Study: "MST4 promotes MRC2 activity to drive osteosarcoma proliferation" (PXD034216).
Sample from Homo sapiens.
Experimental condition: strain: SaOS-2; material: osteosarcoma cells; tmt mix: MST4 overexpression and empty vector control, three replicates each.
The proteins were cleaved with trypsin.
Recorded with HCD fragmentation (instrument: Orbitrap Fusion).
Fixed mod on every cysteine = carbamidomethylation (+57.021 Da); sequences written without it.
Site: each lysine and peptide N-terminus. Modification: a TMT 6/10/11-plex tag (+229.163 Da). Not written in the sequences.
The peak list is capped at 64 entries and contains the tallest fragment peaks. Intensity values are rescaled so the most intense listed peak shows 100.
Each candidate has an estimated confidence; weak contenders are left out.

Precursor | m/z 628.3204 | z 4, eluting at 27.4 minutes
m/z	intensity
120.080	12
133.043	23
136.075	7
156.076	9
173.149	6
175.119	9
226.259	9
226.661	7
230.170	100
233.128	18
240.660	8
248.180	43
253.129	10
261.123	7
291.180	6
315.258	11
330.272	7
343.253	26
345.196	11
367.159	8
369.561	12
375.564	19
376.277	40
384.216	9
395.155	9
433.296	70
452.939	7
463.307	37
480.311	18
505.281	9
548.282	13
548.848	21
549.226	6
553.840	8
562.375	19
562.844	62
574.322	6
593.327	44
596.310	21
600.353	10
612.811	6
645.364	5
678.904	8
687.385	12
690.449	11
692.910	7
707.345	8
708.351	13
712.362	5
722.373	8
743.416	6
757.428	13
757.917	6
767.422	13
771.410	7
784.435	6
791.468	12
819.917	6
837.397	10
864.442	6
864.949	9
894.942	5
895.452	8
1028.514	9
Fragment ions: C(cam) immonium = 133.04; Y immonium = 136.08; intact tag = 230.17; int(PY-CO) = 233.13; b2^2+ = 240.66; int(PY) = 261.12; b3^2+ = 291.18; a1 = 315.26; b1 = 343.25; b6^3+ = 375.56; y1 = 376.28; b5^2+ = 384.22; y2 = 433.30; b2 = 480.31; b9^3+ = 505.28; b6-H2O^2+ = 553.84; b6^2+ = 562.84; y3 = 593.33; b8^2+ = 692.91; y4 = 722.37; b9^2+ = 757.43; b5 = 767.42; y5 = 837.40; b11^2+ = 894.94
Likeliest peptide: IHTGEKPYECDECGK
Certainty: 65%
Runners-up: IHTGEKPYECEDCGK, 25%